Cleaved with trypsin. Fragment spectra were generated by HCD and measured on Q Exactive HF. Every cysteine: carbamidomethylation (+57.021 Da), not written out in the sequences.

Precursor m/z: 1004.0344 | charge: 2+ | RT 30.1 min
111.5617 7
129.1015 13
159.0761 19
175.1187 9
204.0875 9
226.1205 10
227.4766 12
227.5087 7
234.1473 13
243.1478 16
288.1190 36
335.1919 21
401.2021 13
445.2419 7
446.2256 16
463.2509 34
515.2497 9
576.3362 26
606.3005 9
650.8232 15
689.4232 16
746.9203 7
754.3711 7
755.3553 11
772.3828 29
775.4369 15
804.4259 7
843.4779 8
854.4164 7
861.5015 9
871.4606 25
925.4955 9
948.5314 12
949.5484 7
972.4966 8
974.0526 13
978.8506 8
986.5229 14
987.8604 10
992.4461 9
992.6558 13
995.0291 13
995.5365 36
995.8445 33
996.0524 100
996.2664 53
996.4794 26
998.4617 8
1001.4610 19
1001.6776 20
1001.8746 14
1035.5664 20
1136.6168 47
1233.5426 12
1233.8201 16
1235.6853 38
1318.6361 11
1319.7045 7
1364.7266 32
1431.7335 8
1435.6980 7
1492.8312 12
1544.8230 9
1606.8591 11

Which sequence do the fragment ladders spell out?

Since the precursor at m/z 1004.0344 has charge 2+, its neutral mass is 2006.054 Da.

y ions: C-terminus first, starting mass water plus a proton (19.018):
y2 234.1473: +215.1295 = maybe K + S; order not shown
y3 335.1919: +101.0446 = T
y4 463.2509: +128.0590 = Q
y5 576.3362: +113.0853 = L/I
y6 689.4232: +113.0870 = L/I
y8 861.5015: +172.0783 = maybe A + T; order not shown
y9 948.5314: +87.0299 = S
y10 1035.5664: +87.0350 = S
y11 1136.6168: +101.0504 = T
y12 1235.6853: +99.0685 = V
y13 1364.7266: +129.0413 = E
y14 1492.8312: +128.1046 = K
y15 1606.8591: +114.0279 = N
MH+ exceeds the last y ion by 400.20, corresponding to a stretch of undetermined residues

With a proton (1.007) as the starting point, the b ladder from the N-terminus reads:
b2 159.0761: +158.0688 = maybe A + S, or G + T; order not shown
b3 288.1190: +129.0429 = E
b4 401.2021: +113.0831 = L/I
b5 515.2497: +114.0476 = N
b7 772.3828: +257.1331 = maybe A + W, or E + K, or R + T; order not shown
b8 871.4606: +99.0778 = V
b9 972.4966: +101.0360 = T
b? 1318.6361: +346.1395 = a stretch of undetermined residues
b? 1431.7335: +113.0974 = L/I
b? 1544.8230: +113.0895 = L/I

These steps get as far as (158.0688 Da)ELNKEVTSS(172.0783 Da)LLQT(215.1295 Da), leaving the gaps open. Any L could be I.

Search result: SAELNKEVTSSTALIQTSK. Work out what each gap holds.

SA weighs 158.069, for the gap of 158.0688.
TA weighs 172.085, for the gap of 172.0783.
SK weighs 215.127, for the gap of 215.1295.
Calculated mass 2006.053 Da; observed 2006.054 Da.

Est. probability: 99%
Fragment matches: 129.1015 = y1-H2O | 159.0761 = b2 | 234.1473 = y2 | 288.1190 = b3 | 335.1919 = y3 | 401.2021 = b4 | 445.2419 = y4-H2O | 446.2256 = y4-NH3 | 463.2509 = y4 | 515.2497 = b5 | 576.3362 = y5 | 650.8232 = b13-H2O^2 | 689.4232 = y6 | 746.9203 = y14^2 | 754.3711 = b7-H2O | 755.3553 = b7-NH3 | 772.3828 = b7 | 854.4164 = b8-NH3 | 861.5015 = y8 | 871.4606 = b8 | 948.5314 = y9 | 972.4966 = b9 | 995.0291 = p-H2O^2 | 995.5365 = p-NH3^2 | 1035.5664 = y10 | 1136.6168 = y11 | 1235.6853 = y12 | 1318.6361 = b13 | 1364.7266 = y13 | 1431.7335 = b14 | 1492.8312 = y14 | 1544.8230 = b15 | 1606.8591 = y15